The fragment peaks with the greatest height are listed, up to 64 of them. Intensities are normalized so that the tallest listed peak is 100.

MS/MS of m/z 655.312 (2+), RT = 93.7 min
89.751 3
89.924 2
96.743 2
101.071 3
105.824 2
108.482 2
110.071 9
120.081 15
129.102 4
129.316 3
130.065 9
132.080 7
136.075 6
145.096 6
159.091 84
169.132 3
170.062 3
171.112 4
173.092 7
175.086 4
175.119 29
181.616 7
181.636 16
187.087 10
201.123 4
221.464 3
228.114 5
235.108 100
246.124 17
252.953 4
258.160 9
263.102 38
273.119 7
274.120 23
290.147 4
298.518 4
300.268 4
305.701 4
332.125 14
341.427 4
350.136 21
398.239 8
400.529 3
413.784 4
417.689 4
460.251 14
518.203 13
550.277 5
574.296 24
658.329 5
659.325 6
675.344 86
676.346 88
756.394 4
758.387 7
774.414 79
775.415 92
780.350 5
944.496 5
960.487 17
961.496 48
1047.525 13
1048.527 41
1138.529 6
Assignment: DFSWVTNGLDR [99%]
PTMs: none
Molecular formula: C58H84N16O19
Calculated monoisotopic mass: 1308.6099 Da
Intensity explained: 56%
Backbone bonds with an ion: 8 of 10
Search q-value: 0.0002
Order not shown by the fragments: D1-F2, G8-L9
Marked peaks:
175.12,y1
290.15,y2
460.25,y4
574.30,y5
675.34,y6
774.41,y7
960.49,y8
1047.53,y9
263.10,b2
350.14,b3
273.12,y2-NH3
756.39,y7-H2O
332.13,b3-H2O
518.20,b4-H2O
235.11,a2
171.11,GL internal
201.12,VT internal
246.12,SW-CO internal
274.12,SW internal
120.08,imm(F)
159.09,imm(W)

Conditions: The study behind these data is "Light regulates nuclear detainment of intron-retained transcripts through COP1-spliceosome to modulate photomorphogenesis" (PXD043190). The specimen is from Arabidopsis thaliana. Sample conditions: genotype: DCS3 overexpression (HA tag); treatment: immunoprecipitation bait DCS3 (HA tag). Peptides were generated by digestion with trypsin. MS instrument: Orbitrap Fusion | fragmentation: HCD.